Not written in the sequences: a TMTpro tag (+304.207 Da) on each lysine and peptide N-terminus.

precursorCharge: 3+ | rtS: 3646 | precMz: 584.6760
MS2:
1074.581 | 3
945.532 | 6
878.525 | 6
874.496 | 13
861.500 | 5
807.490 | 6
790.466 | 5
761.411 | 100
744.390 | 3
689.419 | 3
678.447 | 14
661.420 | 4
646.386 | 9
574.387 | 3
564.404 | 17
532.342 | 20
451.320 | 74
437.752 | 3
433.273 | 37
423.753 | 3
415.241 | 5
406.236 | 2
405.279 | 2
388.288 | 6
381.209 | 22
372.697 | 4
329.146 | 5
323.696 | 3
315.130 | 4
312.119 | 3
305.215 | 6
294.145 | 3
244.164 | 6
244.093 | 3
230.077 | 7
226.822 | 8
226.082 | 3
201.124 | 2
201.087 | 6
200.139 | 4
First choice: QVNDIAENIK
How sure: almost certain, 99%
PTMs: only the fixed ones | Formula: C64[13C]14H132N16[15N]4O24 | Explained intensity: 82% | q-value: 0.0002 | Organism: Bdellovibrio bacteriovorus | Order not fixed by the main ion series: none
Assigned peaks:
- y1+, 451.32
- y2+, 564.40
- y3+, 678.45
- y4+, 807.49
- y5+, 878.53
- b1+, 433.27
- b2+, 532.34
- b3+, 646.39
- b4+, 761.41
- b5+, 874.50
- b6+, 945.53
- b7+, 1074.58
- y3-NH3+, 661.42
- y4-NH3+, 790.47
- y5-NH3+, 861.50
- b4-NH3+, 744.39
- a1+, 405.28
- internal AE, 201.09
- internal EN-H2O, 226.08
- internal ND, 230.08
- internal EN, 244.09
- internal AEN, 315.13
- internal VND, 329.15
- whole tag, 305.22

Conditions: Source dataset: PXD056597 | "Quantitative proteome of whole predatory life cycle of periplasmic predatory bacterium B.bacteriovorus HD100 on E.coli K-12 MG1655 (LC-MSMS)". Taxon: Bdellovibrio bacteriovorus HD100. Recorded for this sample: strain: HD100 and K-12 MG1655; material: cell pellet; genotype: wild type; medium: Ca/HEPES buffer. The proteins had been digested by trypsin. The experiment used Orbitrap Fusion Lumos as its mass spectrometer.